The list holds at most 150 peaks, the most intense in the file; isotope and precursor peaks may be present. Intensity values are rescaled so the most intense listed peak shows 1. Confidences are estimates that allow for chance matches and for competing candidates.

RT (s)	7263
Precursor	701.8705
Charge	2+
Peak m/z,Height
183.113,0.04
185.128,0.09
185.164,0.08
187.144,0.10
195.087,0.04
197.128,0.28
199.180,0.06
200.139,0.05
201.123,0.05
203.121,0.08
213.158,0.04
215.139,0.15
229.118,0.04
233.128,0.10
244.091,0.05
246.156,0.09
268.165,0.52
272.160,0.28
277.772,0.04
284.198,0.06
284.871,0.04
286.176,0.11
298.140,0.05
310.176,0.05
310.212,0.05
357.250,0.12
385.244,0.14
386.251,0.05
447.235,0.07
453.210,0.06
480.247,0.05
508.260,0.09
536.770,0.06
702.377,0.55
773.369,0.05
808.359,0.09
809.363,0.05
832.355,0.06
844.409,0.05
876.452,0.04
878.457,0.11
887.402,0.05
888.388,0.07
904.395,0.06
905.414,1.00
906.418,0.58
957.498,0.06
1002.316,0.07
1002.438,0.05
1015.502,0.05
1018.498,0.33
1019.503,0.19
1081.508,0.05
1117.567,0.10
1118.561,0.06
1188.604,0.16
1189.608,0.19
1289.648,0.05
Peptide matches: {"ITAVLP(+15.99)YYGYAR": 0.40}
Assignments: 246.16 [y2] | 905.41 [y7] | 453.21 [y7^2+] | 1018.50 [y8] | 1117.57 [y9] | 1188.60 [y10] | 1289.65 [y11] | 215.14 [b2] | 286.18 [b3] | 385.24 [b4] | 888.39 [y7-17] | 197.13 [b2-18] | 268.17 [b3-18] | 187.14 [a2] | 357.25 [a4] | 185.16 [int. VL-28] | 213.16 [int. VL] | 272.16 [int. TAV] | 284.20 [int. AVL] | 386.25 [b4 iso1] | 906.42 [y7 iso1] | 1019.50 [y8 iso1] | 1118.56 [y9 iso1] | 1189.61 [y10 iso1]

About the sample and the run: Sample from Chlorobaculum tepidum TLS. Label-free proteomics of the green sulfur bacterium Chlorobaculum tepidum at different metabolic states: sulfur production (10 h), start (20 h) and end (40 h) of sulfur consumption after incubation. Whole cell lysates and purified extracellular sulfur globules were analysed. Experimental condition: material: whole cell lysate; time: 40 hours post incubation. The proteins underwent trypsin digestion. Precursor fragmentation: HCD.